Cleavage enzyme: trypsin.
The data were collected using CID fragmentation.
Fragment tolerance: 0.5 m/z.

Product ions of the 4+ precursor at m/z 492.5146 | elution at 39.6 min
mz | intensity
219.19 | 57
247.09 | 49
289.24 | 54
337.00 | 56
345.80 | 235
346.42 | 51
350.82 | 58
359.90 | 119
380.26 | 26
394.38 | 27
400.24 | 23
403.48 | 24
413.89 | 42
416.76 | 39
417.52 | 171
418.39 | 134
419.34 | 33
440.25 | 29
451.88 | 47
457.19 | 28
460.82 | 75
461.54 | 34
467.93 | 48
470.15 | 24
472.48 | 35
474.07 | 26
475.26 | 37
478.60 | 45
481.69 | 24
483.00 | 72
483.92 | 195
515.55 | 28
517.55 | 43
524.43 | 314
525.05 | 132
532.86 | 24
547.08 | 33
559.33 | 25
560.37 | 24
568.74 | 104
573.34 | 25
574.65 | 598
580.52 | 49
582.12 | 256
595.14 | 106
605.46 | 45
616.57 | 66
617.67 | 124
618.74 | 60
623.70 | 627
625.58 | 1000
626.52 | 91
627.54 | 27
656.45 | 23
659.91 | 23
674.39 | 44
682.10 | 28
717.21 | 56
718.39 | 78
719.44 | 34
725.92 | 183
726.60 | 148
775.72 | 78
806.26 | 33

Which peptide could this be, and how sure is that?
VFKETLSDIKSSDVEAAK - very high

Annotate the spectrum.
289.24 -> y3, 524.43 -> y10(2+), 582.12 -> y11(2+), 625.58 -> y12(2+), 417.52 -> y12(3+), 574.65 -> y16(3+), 623.70 -> y17(3+), 247.09 -> b2, 605.46 -> b5, 718.39 -> b6, 359.90 -> b6(2+), 725.92 -> b13(2+), 219.19 -> a2

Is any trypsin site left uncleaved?
Yes, 2; the enzyme did not cut after K3 and K10.

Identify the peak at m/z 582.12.
The peak at m/z 582.12 is the ion y11(2+), which here means the last 11 residues (DIKSSDVEAAK), charge 2+.